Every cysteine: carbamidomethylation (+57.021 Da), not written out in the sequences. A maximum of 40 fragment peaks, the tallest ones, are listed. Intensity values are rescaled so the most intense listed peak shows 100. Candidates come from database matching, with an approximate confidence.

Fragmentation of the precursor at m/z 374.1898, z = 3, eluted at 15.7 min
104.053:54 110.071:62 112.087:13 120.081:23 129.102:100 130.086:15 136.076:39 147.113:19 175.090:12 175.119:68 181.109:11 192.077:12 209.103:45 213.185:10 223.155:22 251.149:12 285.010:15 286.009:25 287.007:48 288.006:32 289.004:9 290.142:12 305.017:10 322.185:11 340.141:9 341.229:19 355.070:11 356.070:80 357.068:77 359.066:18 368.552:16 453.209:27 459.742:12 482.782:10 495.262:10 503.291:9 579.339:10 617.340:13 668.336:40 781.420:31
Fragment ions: immonium M at 104.053, immonium H at 110.071, immonium R-NH3 at 112.087, immonium Y at 136.076, a2 at 175.090, y1 at 175.119, internal AHI at 322.185, b3 at 340.141, y3 at 453.209, y7++ at 459.742, y8++ at 495.262, y5 at 668.336, y6 at 781.420
Proposed peptide: MAHISKYDR
Reliability: near certain, 99%
PTMs: none | Calculated monoisotopic mass: 1119.5495 Da | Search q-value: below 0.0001 | Organism: Homo sapiens | Measured neutral mass: 1119.548 Da | Residues the ladder does not order: S5-K6, Y7-D8

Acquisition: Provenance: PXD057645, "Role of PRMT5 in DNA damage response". The sample comes from Homo sapiens. Sample conditions: treatment: untreated. Digestion: trypsin. Spectra were acquired by HCD fragmentation; the instrument was Orbitrap Exploris 240.